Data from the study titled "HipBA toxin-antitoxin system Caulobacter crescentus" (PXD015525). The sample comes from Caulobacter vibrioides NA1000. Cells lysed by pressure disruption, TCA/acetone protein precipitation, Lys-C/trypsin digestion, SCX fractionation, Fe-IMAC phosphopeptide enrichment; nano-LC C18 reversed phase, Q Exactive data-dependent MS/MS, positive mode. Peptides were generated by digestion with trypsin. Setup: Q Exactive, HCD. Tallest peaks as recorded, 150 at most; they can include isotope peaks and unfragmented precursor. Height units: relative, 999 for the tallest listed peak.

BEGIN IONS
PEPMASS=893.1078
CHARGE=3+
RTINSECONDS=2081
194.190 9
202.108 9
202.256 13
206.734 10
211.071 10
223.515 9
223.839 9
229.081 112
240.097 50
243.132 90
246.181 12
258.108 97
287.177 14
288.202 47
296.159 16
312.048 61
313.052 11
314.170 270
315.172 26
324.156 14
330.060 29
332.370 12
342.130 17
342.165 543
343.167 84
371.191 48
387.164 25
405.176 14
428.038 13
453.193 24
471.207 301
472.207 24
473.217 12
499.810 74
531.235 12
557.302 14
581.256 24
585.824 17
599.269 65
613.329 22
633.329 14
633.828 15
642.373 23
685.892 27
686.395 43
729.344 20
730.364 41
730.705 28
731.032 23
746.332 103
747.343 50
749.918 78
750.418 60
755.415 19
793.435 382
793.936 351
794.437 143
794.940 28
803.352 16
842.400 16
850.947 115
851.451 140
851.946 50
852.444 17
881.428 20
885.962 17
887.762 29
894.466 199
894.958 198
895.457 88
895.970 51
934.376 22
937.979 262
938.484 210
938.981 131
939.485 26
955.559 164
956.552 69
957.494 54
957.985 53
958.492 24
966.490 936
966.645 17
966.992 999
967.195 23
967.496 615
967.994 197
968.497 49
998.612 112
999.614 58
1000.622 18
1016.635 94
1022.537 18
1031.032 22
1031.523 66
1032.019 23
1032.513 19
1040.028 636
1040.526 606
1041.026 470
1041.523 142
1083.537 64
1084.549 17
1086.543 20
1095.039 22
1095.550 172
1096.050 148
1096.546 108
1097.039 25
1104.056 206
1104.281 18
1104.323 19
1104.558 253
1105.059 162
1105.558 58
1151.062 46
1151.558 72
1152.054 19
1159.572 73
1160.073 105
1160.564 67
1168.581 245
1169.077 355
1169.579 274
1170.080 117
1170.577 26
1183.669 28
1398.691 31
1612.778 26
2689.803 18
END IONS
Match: (+27.99)-EAIEQFGSSDSGASLGDILGAALRER (probable)
Mods: formylation on the N-terminus
Chemical formula: C112H181N33O43
Monoisotopic mass: 2676.2991 Da
Precursor error: +0.9 ppm
Explained intensity: 84%
Bond coverage: 14 of 25
From protein: 30S ribosomal protein S1 (CCNA_03702, A0A0H3CCW5)
Position in protein: 540-565
Order not fixed by the main ion series: E1-A2, G12-A13, G16-D17, I18-A22, L23-R26
Identified fragments:
- 966.992: y20^2 isotope
- 966.490: y20^2
- 1040.028: y21^2
- 967.496: y20^2 2nd isotope
- 1040.526: y21^2 isotope
- 342.165: b3
- 1041.026: y21^2 2nd isotope
- 793.435: y16^2
- 1169.077: y23^2 isotope
- 793.936: y16^2 isotope
- 471.207: b4
- 1169.579: y23^2 2nd isotope
- 314.170: a3
- 937.979: y19^2
- 1104.558: y22^2 isotope
- 1168.581: y23^2
- 938.484: y19^2 isotope
- 1104.056: y22^2
- 967.994: y20^2 3rd isotope
- 1095.550: y22-17^2
- 1105.059: y22^2 2nd isotope
- 1096.050: y22-17^2 isotope
- 794.437: y16^2 2nd isotope
- 1041.523: y21^2 3rd isotope
- 851.451: y17^2 isotope
- 938.981: y19^2 2nd isotope
- 1170.080: y23^2 3rd isotope
- 850.947: y17^2
- 229.081: b2
- 998.612: y9
- 1096.546: y22-17^2 2nd isotope
- 1160.073: y23-18^2 isotope
- 746.332: b6
- 258.108: int EQ
- 243.132: int IE
- 343.167: b3 isotope
- 749.918: y15^2
- 499.810: y9^2
- 1159.572: y23-18^2
- 1031.523: y21-17^2
- 599.269: b5
- 750.418: y15^2 isotope
- 1105.558: y22^2 3rd isotope
- 999.614: y9 isotope
- 957.494: y20-18^2
- 240.097: int EQ-18
- 851.946: y17^2 2nd isotope
- 371.191: int IEQ
- 686.395: y13^2 isotope
- 794.940: y16^2 3rd isotope
- 685.892: y13^2
- 315.172: a3 isotope
- 939.485: y19^2 3rd isotope
- 1097.039: y22-17^2 3rd isotope
- 387.164: int EQF-18
- 581.256: b5-18
- 453.193: b4-18
- 472.207: b4 isotope
- 1032.019: y21-17^2 isotope
- 642.373: y12^2
- 1095.039: y22-18^2
- 1031.032: y21-18^2
- 755.415: y7-17
- 1032.513: y21-17^2 2nd isotope
- 1000.622: y9 2nd isotope
- 852.444: y17^2 3rd isotope
- 885.962: y18-17^2
- 585.824: y11^2
- 803.352: b7
- 287.177: y4^2
- 405.176: int EQF
- 324.156: b3-18
- 211.071: b2-18